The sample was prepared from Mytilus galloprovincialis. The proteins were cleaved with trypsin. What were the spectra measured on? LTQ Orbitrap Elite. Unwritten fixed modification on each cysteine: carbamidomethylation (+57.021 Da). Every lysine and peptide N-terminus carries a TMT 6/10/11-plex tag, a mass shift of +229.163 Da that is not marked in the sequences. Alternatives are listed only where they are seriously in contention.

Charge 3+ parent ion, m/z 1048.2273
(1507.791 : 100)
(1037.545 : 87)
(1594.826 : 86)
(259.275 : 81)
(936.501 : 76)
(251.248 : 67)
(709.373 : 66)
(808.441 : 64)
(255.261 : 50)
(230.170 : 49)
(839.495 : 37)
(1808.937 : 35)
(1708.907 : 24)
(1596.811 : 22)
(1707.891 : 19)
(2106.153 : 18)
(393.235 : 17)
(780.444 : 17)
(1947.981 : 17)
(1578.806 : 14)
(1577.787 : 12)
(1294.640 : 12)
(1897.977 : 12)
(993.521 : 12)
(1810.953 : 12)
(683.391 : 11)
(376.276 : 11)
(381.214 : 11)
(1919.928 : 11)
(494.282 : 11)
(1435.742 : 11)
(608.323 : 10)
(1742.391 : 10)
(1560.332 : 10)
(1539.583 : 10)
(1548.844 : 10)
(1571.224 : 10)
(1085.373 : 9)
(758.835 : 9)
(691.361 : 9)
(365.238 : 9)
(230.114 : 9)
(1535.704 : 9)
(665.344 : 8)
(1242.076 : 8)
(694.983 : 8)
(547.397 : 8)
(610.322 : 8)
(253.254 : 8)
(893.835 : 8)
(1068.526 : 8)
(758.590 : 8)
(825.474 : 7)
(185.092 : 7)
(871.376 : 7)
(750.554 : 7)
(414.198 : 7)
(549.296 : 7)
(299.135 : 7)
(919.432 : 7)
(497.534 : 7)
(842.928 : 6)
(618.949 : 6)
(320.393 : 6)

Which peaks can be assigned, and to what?
376.276 [y1], 683.391 [y4], 839.495 [y5], 1507.791 [y11], 1594.826 [y12], 1707.891 [y13], 1808.937 [y14], 393.235 [b1], 494.282 [b2], 608.323 [b4], 709.373 [b5], 808.441 [b6], 936.501 [b7], 1037.545 [b8], 1548.844 [b13], 1294.640 [y9-NH3], 1577.787 [y12-NH3], 691.361 [b5-H2O], 365.238 [a1], 780.444 [a6], 185.092 [int(PS)], 230.114 [int(QT)], 414.198 [int(QTPS)], 230.170 [cleaved tag], 1708.907 [y13 13C]

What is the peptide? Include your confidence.
1. YTGGTVQTPSLTISPVEEVDRGSYK, secure, 99%